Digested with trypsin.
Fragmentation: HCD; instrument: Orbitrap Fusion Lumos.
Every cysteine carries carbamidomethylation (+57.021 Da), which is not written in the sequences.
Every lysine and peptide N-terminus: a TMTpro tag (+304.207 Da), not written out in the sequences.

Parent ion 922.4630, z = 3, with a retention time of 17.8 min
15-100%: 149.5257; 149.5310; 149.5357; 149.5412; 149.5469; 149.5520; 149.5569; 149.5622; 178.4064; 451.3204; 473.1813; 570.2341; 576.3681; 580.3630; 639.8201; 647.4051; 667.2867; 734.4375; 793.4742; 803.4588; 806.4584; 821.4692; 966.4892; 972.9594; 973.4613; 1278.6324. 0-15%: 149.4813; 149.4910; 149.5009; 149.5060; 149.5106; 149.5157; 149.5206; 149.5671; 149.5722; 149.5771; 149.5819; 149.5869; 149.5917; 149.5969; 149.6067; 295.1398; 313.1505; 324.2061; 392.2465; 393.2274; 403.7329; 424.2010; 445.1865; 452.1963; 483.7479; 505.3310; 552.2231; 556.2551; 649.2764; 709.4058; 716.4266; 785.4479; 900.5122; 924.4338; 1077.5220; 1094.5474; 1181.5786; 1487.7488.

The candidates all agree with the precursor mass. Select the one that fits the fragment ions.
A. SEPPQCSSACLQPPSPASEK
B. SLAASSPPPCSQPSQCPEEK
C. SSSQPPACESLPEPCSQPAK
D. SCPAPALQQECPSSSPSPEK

Candidate B. b and y ion matches: 3 for A, 20 for B, 2 for C and 3 for D.

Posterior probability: 99%
Annotation: 295.1398 [int SQP-18], 313.1505 [int SQP], 392.2465 [b1], 403.7329 [y4^2], 451.3204 [y1], 452.1963 [int PPPC], 473.1813 [int PCSQ], 483.7479 [y5^2], 505.3310 [b2], 570.2341 [int PPCSQ], 576.3681 [b3], 580.3630 [y2], 639.8201 [y8^2], 647.4051 [b4], 667.2867 [int PPPCSQ], 709.4058 [y3], 716.4266 [b5-18], 734.4375 [b5], 793.4742 [a6], 803.4588 [b6-18], 806.4584 [y4], 821.4692 [b6], 900.5122 [b7-18], 924.4338 [y13^2], 966.4892 [y5], 972.9594 [y14^2], 973.4613 [y14^2 M+1], 1077.5220 [y6-17], 1094.5474 [y6], 1181.5786 [y7], 1278.6324 [y8], 1487.7488 [b12]